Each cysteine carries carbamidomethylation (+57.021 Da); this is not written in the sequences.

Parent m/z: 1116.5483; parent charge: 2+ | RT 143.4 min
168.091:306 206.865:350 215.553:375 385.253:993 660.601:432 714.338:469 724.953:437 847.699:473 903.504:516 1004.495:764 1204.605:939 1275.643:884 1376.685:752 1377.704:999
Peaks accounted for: y3 385.253, y10 1204.605, y11 1275.643, y12 1376.685, y8 903.504
Proposed sequence: QPPPCYLTAWDGSNFLPLR (very likely)
Mods: only the fixed ones
Monoisotopic mass: 2231.0834 Da
Intensity explained: 47%
Cleavages seen: 5 of 18
Source protein: Guanine nucleotide-exchange factor SEC12 (PREB, Q9HCU5)
Protein positions: 276-294
Order taken from the database: Q1-L7, W10-D11, G12-L16, P17-R19

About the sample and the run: Biological source: Homo sapiens. Sample conditions: material: retinal pigment epithelium, organelle-enriched fraction; clinical group: no AMD (Minnesota Grading System stage 1). Peptides were produced with trypsin as the protease. Data were collected on Orbitrap Fusion Lumos.